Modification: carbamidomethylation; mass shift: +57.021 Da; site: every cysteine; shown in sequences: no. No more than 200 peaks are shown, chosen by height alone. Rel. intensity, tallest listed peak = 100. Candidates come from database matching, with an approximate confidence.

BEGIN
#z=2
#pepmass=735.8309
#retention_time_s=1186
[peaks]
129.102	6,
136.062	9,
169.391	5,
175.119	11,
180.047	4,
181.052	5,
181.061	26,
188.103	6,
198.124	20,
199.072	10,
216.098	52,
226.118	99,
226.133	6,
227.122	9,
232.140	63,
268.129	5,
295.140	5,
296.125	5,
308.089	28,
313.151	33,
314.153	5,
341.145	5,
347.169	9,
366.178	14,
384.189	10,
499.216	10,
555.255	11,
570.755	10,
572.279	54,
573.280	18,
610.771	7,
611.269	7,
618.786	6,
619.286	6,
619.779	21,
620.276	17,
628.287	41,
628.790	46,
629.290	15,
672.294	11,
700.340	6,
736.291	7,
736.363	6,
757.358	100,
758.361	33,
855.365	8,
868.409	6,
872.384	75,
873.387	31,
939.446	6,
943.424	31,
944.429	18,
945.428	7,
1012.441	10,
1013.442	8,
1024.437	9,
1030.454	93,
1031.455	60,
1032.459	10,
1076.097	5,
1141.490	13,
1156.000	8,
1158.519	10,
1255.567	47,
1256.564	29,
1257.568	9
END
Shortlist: {"SQPQSAN(deam)GQPQDGR": "firm"}
Calculated mass: 1469.6495 Da
Precursor mass error: -1.5 ppm
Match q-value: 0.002
Species: Homo sapiens
Neutral mass: 1469.647 Da
Stretches of unproven order: S1-Q2, P10-Q11
Annotation: {"175.119": "y1", "188.103": "a2", "198.124": "int. QP-CO", "199.072": "b2-NH3", "216.098": "b2", "226.118": "int. QP", "227.122": "int. QP 13C", "232.140": "y2", "295.140": "b3-H2O", "296.125": "b3-NH3", "313.151": "b3", "314.153": "b3 13C", "341.145": "int. PQD", "347.169": "y3", "384.189": "int. PQSA", "499.216": "int. PQSAN(deam)", "555.255": "y5-NH3", "570.755": "y11-H2O(2+)", "572.279": "y5", "573.280": "y5 13C", "619.286": "y12-H2O(2+)", "619.779": "y12-NH3(2+)", "620.276": "y12-NH3(2+) 13C", "628.287": "y12(2+)", "628.790": "y12(2+) 13C", "629.290": "y12(2+) 13C2", "700.340": "y6", "757.358": "y7", "758.361": "y7 13C", "855.365": "y8-NH3", "872.384": "y8", "873.387": "y8 13C", "943.424": "y9", "944.429": "y9 13C", "945.428": "y9 13C2", "1012.441": "y10-H2O", "1013.442": "y10-H2O 13C", "1030.454": "y10", "1031.455": "y10 13C", "1032.459": "y10 13C2", "1141.490": "y11-NH3", "1158.519": "y11", "1255.567": "y12", "1256.564": "y12 13C", "1257.568": "y12 13C2"}

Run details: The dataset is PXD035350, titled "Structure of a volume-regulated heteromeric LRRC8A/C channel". Species in the dataset: Homo sapiens and Mus musculus. Digested with trypsin. MS/MS acquired on Orbitrap Exploris 480.